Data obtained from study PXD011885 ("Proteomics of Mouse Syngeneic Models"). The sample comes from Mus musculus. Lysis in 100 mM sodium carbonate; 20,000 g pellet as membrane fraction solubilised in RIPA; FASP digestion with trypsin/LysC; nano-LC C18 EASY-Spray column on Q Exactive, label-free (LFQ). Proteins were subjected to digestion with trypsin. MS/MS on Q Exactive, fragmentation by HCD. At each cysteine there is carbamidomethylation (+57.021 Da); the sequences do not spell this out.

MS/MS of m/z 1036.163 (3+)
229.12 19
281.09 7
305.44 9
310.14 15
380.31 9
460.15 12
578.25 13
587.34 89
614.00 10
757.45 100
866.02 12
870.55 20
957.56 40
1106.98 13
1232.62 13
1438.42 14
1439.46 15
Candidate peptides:
#1 DLSDFPSLENGTGTNDEDELSLGLPTELK, 0.60
Measured neutral mass: 3105.467 Da
Peaks accounted for:
229.12  b2
578.25  b5
587.34  y5
757.45  y7
957.56  y9